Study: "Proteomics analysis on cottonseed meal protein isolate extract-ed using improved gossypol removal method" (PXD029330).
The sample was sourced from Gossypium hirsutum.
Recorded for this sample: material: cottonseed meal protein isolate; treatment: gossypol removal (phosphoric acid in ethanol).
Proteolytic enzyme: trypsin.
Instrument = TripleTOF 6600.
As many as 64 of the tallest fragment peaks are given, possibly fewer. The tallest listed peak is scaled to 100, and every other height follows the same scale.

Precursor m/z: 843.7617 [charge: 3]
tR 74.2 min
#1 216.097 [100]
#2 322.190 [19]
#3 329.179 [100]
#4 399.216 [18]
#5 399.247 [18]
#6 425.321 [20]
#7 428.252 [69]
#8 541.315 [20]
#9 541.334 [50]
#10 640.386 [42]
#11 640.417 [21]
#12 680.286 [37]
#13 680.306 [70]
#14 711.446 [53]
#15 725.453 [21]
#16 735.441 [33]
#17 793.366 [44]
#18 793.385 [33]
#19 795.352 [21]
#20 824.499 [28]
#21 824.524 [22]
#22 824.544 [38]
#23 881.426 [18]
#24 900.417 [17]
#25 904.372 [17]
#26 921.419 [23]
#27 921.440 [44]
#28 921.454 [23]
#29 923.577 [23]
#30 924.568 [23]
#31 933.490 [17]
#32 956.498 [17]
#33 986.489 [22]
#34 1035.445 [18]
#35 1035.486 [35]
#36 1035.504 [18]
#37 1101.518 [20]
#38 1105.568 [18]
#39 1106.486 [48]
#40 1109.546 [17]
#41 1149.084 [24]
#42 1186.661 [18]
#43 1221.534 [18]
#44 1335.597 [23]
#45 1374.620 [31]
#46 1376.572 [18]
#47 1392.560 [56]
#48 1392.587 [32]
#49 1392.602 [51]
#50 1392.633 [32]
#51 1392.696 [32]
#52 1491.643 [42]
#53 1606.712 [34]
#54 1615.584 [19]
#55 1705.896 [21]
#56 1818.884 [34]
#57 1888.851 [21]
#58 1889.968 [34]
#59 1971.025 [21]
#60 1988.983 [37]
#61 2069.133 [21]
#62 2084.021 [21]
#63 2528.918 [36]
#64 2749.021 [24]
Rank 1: SQLVLVALVDVGNDANQLDENFR - 0.90
PTMs: none | Formula: C109H177N31O38 | Calculated monoisotopic mass: 2528.2871 Da | Precursor error: -9.4 ppm | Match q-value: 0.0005
Annotation: b2 (216.097), y2 (322.190), b3 (329.179), b4 (428.252), b5 (541.334), y5 (680.306), b7 (711.446), y6 (793.385), y14-NH3^2+ (795.352), b8 (824.524), y7 (921.440), b9 (923.577), y18-NH3^2+ (986.489), y8 (1035.486), y21-NH3^2+ (1149.084), y10 (1221.534), y11 (1335.597), y12-H2O (1374.620), y12 (1392.602), y14 (1606.712), y16 (1818.884), y18 (1988.983), y19-H2O (2084.021)